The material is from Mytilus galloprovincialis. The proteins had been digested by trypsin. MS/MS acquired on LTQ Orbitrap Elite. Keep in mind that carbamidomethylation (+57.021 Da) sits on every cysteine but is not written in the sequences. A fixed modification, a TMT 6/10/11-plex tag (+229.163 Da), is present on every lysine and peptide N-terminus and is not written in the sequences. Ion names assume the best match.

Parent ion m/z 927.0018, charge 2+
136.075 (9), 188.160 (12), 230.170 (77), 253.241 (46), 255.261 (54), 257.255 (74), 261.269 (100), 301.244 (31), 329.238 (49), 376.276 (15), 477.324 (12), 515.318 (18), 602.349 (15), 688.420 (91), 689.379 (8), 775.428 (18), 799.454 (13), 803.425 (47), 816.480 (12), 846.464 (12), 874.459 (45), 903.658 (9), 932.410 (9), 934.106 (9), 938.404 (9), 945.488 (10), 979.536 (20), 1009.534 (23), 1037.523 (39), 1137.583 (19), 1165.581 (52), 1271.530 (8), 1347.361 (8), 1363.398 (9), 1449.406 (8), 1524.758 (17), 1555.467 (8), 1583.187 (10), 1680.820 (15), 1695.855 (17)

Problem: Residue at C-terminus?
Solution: K = lysine.

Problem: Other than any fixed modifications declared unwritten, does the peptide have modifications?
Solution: The answer is no.

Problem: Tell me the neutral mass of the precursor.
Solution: The calculation (m/z − 1.00728) × 2 returns 1851.989 Da.

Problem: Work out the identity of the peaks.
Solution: 376.28 -> y1 +K; 477.32 -> y2 +T; 688.42 -> y4 +PN; 816.48 -> y5 +Q; 979.54 -> y6 +Y; 1524.76 -> y11; 329.24 -> b1 +V; 515.32 -> b2 +W; 602.35 -> b3 +S; 689.38 -> b4 +S; 803.43 -> b5 +N; 874.46 -> b6 +A; 1037.52 -> b7 +Y; 1165.58 -> b8 +Q; 799.45 -> y5-NH3; 301.24 -> a1; 775.43 -> a5; 846.46 -> a6; 1009.53 -> a7; 1137.58 -> a8; 136.08 -> Y immonium; 230.17 -> intact tag

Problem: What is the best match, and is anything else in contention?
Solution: VWSSNAYQPNTK
How sure: 99%
Alternative assignments: none

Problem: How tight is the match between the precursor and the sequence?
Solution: A theoretical m/z of 927.0015 puts the error at +0.3 ppm.

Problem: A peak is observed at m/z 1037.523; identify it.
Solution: m/z 1037.523 is due to b7, that is, the first 7 residues (VWSSNAY), charge 1+.